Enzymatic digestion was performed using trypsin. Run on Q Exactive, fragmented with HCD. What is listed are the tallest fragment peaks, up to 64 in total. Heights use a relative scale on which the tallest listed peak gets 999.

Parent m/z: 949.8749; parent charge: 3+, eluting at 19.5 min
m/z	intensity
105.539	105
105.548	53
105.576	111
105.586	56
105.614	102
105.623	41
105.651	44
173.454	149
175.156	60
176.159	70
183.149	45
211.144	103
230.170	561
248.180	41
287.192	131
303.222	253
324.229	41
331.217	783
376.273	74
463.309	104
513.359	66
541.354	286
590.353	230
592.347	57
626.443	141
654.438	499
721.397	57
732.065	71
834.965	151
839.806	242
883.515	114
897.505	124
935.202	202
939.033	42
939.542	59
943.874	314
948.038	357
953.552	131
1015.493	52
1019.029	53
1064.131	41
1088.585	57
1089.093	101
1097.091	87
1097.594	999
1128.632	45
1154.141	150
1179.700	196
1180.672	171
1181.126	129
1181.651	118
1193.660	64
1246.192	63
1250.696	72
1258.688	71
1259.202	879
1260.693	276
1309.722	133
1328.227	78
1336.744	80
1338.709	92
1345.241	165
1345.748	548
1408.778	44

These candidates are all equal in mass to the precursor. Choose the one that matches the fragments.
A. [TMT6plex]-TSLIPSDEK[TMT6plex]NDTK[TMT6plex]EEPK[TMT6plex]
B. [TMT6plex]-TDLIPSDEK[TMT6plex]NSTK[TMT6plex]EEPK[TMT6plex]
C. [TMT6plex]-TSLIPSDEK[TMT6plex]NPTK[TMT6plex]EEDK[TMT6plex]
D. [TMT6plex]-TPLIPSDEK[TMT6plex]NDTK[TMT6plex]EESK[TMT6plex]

D ([TMT6plex]-TPLIPSDEK[TMT6plex]NDTK[TMT6plex]EESK[TMT6plex]). Matching b and y ions: 3 for A, 4 for B, 3 for C and 19 for D.

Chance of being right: 99%
Fragment matches: PL-CO internal (183.149) | PL internal (211.144) | whole tag (230.170) | a1 (303.222) | PLI internal (324.229) | b1 (331.217) | y1 (376.273) | y2 (463.309) | a3 (513.359) | b3 (541.354) | y6++ (590.353) | y3 (592.347) | a4 (626.443) | b4 (654.438) | y4 (721.397) | b11++ (834.965) | y16+++ (839.806) | y9++ (883.515) | y10-H2O++ (939.033) | y10-H2O++ 13C (939.542) | parent-H2O+++ (943.874) | y10++ (948.038) | b7 (953.552) | b13++ (1064.131) | y13-H2O++ (1088.585) | y13-NH3++ (1089.093) | y13++ (1097.594) | b14++ (1128.632) | y14++ (1154.141) | y6 (1179.700) | y16-NH3++ (1250.696) | y16++ (1259.202) | y8 (1408.778)